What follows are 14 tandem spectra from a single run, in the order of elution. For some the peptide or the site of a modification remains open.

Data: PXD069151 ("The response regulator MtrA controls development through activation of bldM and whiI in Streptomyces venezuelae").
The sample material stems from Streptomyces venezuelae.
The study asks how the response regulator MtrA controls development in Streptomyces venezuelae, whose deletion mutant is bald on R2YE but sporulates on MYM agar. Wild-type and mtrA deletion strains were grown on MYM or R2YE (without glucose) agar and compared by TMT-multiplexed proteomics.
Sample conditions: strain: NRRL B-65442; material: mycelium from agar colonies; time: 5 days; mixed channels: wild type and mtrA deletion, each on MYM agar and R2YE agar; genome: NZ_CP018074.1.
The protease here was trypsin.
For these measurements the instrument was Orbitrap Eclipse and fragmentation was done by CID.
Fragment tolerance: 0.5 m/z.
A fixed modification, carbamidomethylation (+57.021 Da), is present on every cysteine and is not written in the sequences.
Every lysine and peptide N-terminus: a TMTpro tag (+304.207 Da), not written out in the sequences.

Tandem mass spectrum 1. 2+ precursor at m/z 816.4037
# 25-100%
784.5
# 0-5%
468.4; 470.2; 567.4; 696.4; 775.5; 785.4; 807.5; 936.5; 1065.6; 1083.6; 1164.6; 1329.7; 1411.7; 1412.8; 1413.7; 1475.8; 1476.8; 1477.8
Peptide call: YVEGGSGEM(+15.99)VQR
Est. probability: 90%
Also possible: none
Annotation: y11 1164.6 | b1 468.4 | b2 567.4 | b3 696.4 | b8 1083.6 | b10 1329.7 | parent-H2O^2 807.5

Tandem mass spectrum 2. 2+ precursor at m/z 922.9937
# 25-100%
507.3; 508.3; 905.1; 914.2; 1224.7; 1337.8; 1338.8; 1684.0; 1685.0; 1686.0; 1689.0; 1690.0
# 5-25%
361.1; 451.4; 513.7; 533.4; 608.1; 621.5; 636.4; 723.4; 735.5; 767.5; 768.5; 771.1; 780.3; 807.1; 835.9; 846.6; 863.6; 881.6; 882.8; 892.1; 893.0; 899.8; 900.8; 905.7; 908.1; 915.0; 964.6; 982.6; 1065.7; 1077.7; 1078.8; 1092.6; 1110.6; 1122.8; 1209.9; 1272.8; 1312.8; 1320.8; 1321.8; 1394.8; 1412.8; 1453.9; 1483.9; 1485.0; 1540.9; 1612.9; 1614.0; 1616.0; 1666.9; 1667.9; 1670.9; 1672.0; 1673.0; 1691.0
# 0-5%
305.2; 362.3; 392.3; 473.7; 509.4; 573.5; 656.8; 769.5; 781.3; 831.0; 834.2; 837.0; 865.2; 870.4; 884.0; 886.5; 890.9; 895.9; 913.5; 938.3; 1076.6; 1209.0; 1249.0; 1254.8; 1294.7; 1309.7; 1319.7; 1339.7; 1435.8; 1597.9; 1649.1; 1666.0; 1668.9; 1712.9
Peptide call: SDESGTTQNLGK
Est. probability: 99%
Also possible: none
Annotation: y1 451.4 | y2 508.3 | y3 621.5 | y4 735.5 | y5 863.6 | y6 964.6 | y7 1065.7 | y7^2 533.4 | y8 1122.8 | y9 1209.9 | y10 1338.8 | y11 1453.9 | b1 392.3 | b2 507.3 | b3 636.4 | b4 723.4 | b6 881.6 | b7 982.6 | b8 1110.6 | b9 1224.7 | b10 1337.8 | b11 1394.8 | y5-NH3 846.6 | y11-H2O 1435.8 | b8-H2O 1092.6 | b10-H2O 1319.7 | y10-H2O or b10-NH3 1320.8 | parent-H2O^2 914.2 | y2 M+1 509.4 | b6 M+1 882.8 | y10 M+1 1339.7

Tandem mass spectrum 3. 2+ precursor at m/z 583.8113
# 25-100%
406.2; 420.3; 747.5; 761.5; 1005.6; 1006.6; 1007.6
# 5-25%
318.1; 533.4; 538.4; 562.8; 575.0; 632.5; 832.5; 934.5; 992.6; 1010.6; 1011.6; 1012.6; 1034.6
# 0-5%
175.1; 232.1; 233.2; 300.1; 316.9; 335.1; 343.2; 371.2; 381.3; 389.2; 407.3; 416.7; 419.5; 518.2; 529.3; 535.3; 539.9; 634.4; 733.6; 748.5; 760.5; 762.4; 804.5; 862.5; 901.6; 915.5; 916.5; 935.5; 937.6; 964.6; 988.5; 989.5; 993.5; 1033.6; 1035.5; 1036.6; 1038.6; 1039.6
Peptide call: DLVEACR
Est. probability: 99%
Also possible: none
Annotation: y1 175.1 | y3 406.2 | y4 535.3 | y5 634.4 | y6 747.5 | b1 420.3 | b2 533.4 | b3 632.5 | b4 761.5 | b5 832.5 | b6 992.6 | y2-NH3 318.1 | y3-NH3 389.2 | a6 964.6 | parent-H2O^2 575.0 | y3 M+1 407.3 | y6 M+1 748.5 | b4 M+1 762.4 | b6 M+1 993.5

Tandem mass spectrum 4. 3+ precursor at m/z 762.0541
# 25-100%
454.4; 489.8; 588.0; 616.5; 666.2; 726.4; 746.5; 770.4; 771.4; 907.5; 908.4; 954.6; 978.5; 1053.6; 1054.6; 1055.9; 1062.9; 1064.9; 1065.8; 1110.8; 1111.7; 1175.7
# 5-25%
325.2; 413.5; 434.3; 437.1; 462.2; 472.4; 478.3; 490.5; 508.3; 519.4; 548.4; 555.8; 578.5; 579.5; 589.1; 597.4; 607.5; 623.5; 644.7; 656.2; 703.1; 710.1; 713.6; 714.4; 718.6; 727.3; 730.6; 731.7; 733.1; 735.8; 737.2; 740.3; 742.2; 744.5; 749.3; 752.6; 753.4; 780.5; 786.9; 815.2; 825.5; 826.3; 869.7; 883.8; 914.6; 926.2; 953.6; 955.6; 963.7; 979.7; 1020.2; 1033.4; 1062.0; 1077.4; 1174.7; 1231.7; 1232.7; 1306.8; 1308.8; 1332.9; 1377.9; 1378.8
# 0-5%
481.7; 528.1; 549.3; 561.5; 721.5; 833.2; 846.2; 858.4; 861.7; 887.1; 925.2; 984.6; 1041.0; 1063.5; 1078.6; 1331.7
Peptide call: EYEVEVGPVAHGGHCIAR
Est. probability: 99%
Also possible: none
Annotation: y4 519.4 | y7 770.4 | y8 907.5 | y8^2 454.4 | y9 978.5 | y9^2 489.8 | y11 1174.7 | y11^2 588.0 | y12 1231.7 | y12^2 616.5 | y13^2 666.2 | y14^2 730.6 | y17^2 926.2 | b1 434.3 | b2 597.4 | b3 726.4 | b4 825.5 | b5 954.6 | b6 1053.6 | b7 1110.8 | b9 1306.8 | b10 1377.9 | b13^2 815.2 | b14^2 883.8 | b15^2 963.7 | b16^2 1020.2 | b17^2 1055.9 | y7-NH3 753.4 | b3 M+1 727.3 | y7 M+1 771.4 | y8 M+1 908.4 | b5 M+1 955.6 | b6 M+1 1054.6 | b7 M+1 1111.7 | y12 M+1 1232.7

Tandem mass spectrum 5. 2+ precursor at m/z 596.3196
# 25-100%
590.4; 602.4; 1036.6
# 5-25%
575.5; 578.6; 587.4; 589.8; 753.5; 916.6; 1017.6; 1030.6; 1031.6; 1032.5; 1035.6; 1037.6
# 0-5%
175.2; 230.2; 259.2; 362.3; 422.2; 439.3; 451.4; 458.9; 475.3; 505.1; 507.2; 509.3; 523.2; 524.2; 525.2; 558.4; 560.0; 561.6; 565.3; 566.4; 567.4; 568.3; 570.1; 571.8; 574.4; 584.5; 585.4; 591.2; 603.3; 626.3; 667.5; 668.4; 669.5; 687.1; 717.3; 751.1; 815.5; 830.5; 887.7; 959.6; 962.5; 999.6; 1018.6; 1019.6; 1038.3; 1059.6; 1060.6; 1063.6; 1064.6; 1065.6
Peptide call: GLDYYTR
Est. probability: 99%
Also possible: none
Annotation: y1 175.2 | y3 439.3 | y4 602.4 | y5 717.3 | y6 830.5 | b2 475.3 | b3 590.4 | b4 753.5 | b5 916.6 | b6 1017.6 | y2-NH3 259.2 | y3-NH3 422.2 | y4-NH3 585.4 | b6-H2O 999.6 | parent-H2O^2 587.4 | b3 M+1 591.2 | y4 M+1 603.3 | b6 M+1 1018.6

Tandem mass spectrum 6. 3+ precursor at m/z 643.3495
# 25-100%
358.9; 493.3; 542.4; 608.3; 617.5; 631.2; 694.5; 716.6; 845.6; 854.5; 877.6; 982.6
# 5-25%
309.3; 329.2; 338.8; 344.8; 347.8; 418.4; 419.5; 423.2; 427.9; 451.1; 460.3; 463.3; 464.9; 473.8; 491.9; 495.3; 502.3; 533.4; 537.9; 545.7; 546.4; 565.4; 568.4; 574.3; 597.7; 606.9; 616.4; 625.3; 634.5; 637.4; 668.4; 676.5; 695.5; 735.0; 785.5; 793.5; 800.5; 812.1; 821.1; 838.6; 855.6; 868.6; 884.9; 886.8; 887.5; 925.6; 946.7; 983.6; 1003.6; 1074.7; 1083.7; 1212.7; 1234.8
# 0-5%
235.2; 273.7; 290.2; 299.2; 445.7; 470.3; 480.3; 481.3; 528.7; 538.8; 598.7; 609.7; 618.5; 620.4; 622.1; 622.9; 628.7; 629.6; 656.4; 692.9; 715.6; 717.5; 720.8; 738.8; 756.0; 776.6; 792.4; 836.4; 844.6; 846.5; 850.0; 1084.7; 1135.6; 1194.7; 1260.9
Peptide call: IQAVETGACPHTAIR
Est. probability: 99%
Also possible: none
Annotation: y4 460.3 | y5^2 299.2 | y6 694.5 | y6^2 347.8 | y7 854.5 | y7^2 427.9 | y8 925.6 | y8^2 463.3 | y9 982.6 | y9^2 491.9 | y10 1083.7 | y10^2 542.4 | y11 1212.7 | y11^2 606.9 | y12^2 656.4 | y14^2 756.0 | b1 418.4 | b2 546.4 | b3 617.5 | b4 716.6 | b4^2 358.9 | b5 845.6 | b6 946.7 | b7 1003.6 | b7^2 502.3 | b8 1074.7 | b8^2 537.9 | b9 1234.8 | b11^2 735.0 | b12^2 785.5 | b13^2 821.1 | b14^2 877.6 | y6-H2O 676.5 | y11-H2O 1194.7 | b7-H2O^2 493.3 | y8^3 or b3^2 309.3 | parent-H2O^3 637.4 | b3 M+1 618.5 | y6 M+1 695.5 | b4 M+1 717.5 | b5 M+1 846.5 | y7 M+1 855.6 | y9 M+1 983.6 | y10 M+1 1084.7

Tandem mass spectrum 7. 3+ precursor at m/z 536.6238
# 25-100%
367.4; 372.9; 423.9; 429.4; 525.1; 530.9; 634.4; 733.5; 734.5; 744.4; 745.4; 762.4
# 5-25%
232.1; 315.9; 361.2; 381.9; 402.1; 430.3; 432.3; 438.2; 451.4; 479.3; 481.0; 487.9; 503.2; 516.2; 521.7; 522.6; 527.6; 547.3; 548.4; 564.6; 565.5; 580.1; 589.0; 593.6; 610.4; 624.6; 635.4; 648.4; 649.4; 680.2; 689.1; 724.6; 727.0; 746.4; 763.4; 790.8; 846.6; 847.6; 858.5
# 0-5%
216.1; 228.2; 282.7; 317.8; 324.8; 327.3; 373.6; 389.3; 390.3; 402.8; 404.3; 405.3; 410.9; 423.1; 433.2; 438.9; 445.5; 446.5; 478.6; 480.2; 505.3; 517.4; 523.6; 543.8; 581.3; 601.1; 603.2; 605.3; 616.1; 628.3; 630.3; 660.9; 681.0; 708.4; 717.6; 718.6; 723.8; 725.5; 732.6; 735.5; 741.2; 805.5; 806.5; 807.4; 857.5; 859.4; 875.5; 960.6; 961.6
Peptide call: TVEVLNTDAEGR
Est. probability: 99%
Also possible: none
Annotation: y2 232.1 | y3 361.2 | y4 432.3 | y5 547.3 | y6 648.4 | y7 762.4 | y7^2 381.9 | y8 875.5 | y8^2 438.2 | y9^2 487.9 | b3 634.4 | b4 733.5 | b4^2 367.4 | b5 846.6 | b5^2 423.9 | b6 960.6 | b6^2 481.0 | b8^2 589.0 | b9^2 624.6 | b10^2 689.1 | y6-H2O^2 315.9 | y7-H2O^2 372.9 | y8-H2O^2 429.4 | parent-H2O^3 530.9 | y4 M+1 433.2 | y5 M+1 548.4 | b3 M+1 635.4 | y6 M+1 649.4 | b4 M+1 734.5 | y7 M+1 763.4 | b5 M+1 847.6 | b6 M+1 961.6

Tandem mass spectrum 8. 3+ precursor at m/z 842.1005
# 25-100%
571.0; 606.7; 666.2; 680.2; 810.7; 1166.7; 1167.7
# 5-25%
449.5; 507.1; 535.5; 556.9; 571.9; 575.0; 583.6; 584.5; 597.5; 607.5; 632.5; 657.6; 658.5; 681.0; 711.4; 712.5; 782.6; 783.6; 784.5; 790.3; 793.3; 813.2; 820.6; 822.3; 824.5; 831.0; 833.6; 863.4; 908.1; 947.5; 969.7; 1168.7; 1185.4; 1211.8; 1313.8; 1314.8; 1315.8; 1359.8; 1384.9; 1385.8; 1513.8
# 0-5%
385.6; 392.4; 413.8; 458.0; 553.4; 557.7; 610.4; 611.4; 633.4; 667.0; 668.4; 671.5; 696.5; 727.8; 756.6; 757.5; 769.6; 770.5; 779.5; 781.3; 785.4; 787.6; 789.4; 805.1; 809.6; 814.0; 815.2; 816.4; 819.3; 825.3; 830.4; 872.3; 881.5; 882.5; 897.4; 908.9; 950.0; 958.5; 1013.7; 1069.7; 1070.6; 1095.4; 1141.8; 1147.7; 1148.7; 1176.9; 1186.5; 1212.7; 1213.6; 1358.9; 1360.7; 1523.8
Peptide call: LVDHGADGAAFPTSVATGPHSGR
Est. probability: 99%
Also possible: none
Annotation: y5 553.4 | y6 610.4 | y7 711.4 | y8 782.6 | y9 881.5 | y12 1166.7 | y12^2 583.6 | y13 1313.8 | y13^2 657.6 | y14 1384.9 | b3 632.5 | b4 769.6 | b7^2 507.1 | b9^2 571.0 | b10 1211.8 | b10^2 606.7 | b11 1358.9 | b11^2 680.2 | y11^2 or b8^2 535.5 | b15-H2O^2 or y9-H2O 863.4 | b3 M+1 633.4 | y7 M+1 712.5 | b10 M+1 1212.7 | y14 M+1 1385.8

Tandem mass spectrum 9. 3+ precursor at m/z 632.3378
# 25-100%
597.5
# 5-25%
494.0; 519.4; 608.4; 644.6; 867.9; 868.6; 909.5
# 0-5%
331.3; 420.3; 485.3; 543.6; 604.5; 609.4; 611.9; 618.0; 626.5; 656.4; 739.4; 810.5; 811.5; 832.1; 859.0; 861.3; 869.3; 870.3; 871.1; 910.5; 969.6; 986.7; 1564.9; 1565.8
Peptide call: TSDMAVPTLTAGDRR
Est. probability: 90%
Also possible: none
Annotation: y2 331.3 | y9 986.7 | y9^2 494.0 | y12^2 644.6 | b3 608.4 | b4 739.4 | b5 810.5 | b6 909.5 | b13 1564.9 | b14^2 861.3 | b3 M+1 609.4 | b5 M+1 811.5 | b6 M+1 910.5 | b13 M+1 1565.8

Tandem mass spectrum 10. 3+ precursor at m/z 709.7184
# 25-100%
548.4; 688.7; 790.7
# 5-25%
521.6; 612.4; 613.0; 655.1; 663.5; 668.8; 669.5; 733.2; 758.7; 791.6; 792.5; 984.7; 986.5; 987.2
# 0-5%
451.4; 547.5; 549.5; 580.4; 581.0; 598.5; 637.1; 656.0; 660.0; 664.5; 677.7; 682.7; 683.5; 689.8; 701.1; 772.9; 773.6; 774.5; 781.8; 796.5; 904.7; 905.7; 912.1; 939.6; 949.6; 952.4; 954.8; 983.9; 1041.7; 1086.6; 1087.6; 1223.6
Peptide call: TTGVEFM(+15.99)HIQDPK
Est. probability: 99%
Also possible: none
Annotation: y1 451.4 | y2 548.4 | y4 791.6 | y5 904.7 | y6 1041.7 | y6^2 521.6 | b7 1086.6 | b8^2 612.4 | b11^2 790.7 | b9^2 or y8^2 668.8 | y9^2 or b10^2 733.2 | y2 M+1 549.5 | y5 M+1 905.7 | b7 M+1 1087.6

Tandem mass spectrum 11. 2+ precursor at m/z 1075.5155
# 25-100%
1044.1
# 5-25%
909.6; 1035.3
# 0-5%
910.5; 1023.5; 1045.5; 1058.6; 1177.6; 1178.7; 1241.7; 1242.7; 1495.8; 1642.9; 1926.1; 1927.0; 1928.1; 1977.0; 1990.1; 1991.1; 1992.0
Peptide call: GM(+15.99)FGANNGGDTSGYGGLVR
Est. probability: 60%
Also possible: none
Annotation: y9 909.6 | b10 1241.7 | y9 M+1 910.5

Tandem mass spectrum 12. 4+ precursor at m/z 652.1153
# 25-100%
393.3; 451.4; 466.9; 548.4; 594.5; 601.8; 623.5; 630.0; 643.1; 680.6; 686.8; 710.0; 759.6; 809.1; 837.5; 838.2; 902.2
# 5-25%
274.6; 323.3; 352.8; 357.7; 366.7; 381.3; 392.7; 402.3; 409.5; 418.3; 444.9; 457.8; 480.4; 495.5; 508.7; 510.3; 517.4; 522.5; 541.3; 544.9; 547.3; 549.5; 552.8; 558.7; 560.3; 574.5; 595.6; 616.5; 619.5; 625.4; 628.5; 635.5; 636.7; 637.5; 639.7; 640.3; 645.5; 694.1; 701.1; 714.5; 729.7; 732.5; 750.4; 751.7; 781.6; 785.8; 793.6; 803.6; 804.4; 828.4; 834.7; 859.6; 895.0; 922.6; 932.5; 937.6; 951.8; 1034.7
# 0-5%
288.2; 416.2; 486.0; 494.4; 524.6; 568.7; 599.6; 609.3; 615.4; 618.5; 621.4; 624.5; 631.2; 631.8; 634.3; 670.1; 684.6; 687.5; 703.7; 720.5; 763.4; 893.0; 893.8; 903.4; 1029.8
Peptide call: LVGASADGEDQAVEAALRPK
Est. probability: 99%
Also possible: none
Annotation: y1 451.4 | y2 548.4 | y3^2 352.8 | y4^2 409.5 | y5^2 444.9 | y6^2 480.4 | y8^2 594.5 | y9^2 630.0 | y10^2 694.1 | y11^2 751.7 | y14^2 902.2 | y15^2 937.6 | b1 418.3 | b2 517.4 | b3 574.5 | b4 645.5 | b5 732.5 | b6 803.6 | b12^2 710.0 | b13^2 759.6 | b16^2 895.0 | b17^2 951.8 | b18^2 1029.8 | b5-H2O 714.5 | b12-H2O^2 701.1 | y14^3 or b10-H2O^2 601.8 | y2 M+1 549.5 | b6 M+1 804.4

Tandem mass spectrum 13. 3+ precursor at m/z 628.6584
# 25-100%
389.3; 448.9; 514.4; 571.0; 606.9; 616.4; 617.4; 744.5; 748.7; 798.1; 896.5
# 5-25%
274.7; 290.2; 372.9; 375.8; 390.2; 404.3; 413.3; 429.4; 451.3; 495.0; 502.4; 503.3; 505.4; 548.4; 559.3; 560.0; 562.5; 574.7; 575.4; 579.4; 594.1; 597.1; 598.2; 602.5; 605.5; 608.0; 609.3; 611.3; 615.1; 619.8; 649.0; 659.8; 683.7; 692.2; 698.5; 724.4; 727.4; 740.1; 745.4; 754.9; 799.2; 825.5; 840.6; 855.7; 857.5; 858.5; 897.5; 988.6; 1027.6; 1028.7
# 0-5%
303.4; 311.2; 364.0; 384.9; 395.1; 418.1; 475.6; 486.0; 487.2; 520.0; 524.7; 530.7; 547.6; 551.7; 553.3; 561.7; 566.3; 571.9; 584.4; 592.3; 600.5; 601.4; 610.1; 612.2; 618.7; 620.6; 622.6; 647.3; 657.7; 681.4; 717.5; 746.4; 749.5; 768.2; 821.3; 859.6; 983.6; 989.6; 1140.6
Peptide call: DFNSGAMIQNIVDR
Est. probability: 99%
Also possible: none
Annotation: y2 290.2 | y3 389.3 | y4 502.4 | y5 616.4 | y6 744.5 | y6^2 372.9 | y7 857.5 | y7^2 429.4 | y8 988.6 | y8^2 495.0 | y11^2 602.5 | b3 681.4 | b5 825.5 | b6 896.5 | b6^2 448.9 | b7 1027.6 | b7^2 514.4 | b8 1140.6 | b8^2 571.0 | b10^2 692.2 | b11^2 748.7 | b12^2 798.1 | b13^2 855.7 | y6-NH3 727.4 | y3 M+1 390.2 | y6 M+1 745.4 | y7 M+1 858.5 | b6 M+1 897.5 | y8 M+1 989.6 | b7 M+1 1028.7

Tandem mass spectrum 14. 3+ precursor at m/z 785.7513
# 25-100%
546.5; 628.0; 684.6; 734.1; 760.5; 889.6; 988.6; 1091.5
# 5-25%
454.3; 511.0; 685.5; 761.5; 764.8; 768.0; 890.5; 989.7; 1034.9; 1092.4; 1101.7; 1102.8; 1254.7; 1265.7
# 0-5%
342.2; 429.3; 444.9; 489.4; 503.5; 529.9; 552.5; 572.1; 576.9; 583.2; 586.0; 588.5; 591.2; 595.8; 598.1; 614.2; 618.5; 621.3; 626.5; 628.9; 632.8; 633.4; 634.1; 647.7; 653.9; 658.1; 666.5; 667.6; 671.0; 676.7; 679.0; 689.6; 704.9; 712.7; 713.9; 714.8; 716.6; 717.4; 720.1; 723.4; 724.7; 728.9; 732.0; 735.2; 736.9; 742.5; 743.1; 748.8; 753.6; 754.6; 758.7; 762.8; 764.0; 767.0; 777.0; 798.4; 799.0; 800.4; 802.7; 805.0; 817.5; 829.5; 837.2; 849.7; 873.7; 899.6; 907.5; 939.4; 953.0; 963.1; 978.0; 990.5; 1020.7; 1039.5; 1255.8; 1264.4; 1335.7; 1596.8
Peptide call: EDSAEALAYLVEPFDLIR
Est. probability: 90%
Also possible: none
Annotation: y6 760.5 | y7 889.6 | y8 988.6 | y9 1101.7 | y11 1335.7 | b6 907.5 | b6^2 454.3 | b7^2 511.0 | b8^2 546.5 | b9 1254.7 | b9^2 628.0 | b10^2 684.6 | b11^2 734.1 | b17^2 1091.5 | y6-H2O 742.5 | y6 M+1 761.5 | y7 M+1 890.5 | y8 M+1 989.7 | y9 M+1 1102.8 | b9 M+1 1255.8